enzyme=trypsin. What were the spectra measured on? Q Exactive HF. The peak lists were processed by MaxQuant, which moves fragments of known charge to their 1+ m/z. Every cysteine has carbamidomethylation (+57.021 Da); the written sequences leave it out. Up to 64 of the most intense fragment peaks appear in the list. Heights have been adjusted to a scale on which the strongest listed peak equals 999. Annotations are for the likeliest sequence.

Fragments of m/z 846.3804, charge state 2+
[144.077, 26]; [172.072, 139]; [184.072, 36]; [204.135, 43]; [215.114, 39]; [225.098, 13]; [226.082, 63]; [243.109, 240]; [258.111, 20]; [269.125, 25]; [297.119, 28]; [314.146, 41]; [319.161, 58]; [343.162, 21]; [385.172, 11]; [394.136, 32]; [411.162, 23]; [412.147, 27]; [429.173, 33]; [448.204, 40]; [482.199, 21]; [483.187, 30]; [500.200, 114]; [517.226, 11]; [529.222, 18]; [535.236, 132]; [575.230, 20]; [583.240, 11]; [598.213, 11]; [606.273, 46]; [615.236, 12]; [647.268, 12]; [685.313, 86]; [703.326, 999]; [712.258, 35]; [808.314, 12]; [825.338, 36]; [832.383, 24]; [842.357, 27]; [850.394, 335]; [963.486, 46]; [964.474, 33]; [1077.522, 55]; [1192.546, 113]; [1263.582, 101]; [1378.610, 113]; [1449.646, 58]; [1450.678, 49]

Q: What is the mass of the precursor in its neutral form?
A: 1690.746 Da. Working: subtract the proton mass 1.00728 from the m/z, then multiply by 2.

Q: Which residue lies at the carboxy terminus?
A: Lysine, i.e. K.

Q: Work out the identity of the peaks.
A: y2 = 204.135 | y3 = 319.161 | y4 = 448.204 | y5 = 535.236 | y6 = 606.273 | y7 = 703.326 | y8 = 850.394 | y9 = 963.486 | y10 = 1077.522 | y11 = 1192.546 | y12 = 1263.582 | y13 = 1378.610 | y14 = 1449.646 | b2 = 172.072 | b3 = 243.109 | b4 = 314.146 | b5 = 429.173 | b7 = 615.236 | b9 = 842.357 | y5-H2O = 517.226 | y7-H2O = 685.313 | y8-H2O = 832.383 | b3-H2O = 225.098 | b3-NH3 = 226.082 | b4-NH3 = 297.119 | b5-H2O = 411.162 | b5-NH3 = 412.147 | b6-H2O = 482.199 | b6-NH3 = 483.187 | b7-NH3 = 598.213 | b8-NH3 = 712.258 | b9-NH3 = 825.338 | a2 = 144.077 | a3 = 215.114 | internal AAD = 258.111 | internal DNL = 343.162 | internal PASE = 385.172 | internal PASED = 500.200

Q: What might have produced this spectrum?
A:
* NGAADADNLFPASEDGK	high, 99%

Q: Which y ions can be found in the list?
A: y2, y3, y4, y5, y6, y7, y8, y9, y10, y11, y12, y13 and y14.

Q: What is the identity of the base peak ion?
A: The peak at m/z 703.326 comes from y7, that is, the last 7 residues (PASEDGK), charge 1+.

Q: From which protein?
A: NADP-dependent oxidoreductase domain-containing protein (VDGE_30692, A0A444RKT9), residues 122 to 138 (not unique: other genes encoding it, 1).

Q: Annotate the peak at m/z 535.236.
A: m/z 535.236 = y5; the last 5 residues (SEDGK), charge 1+.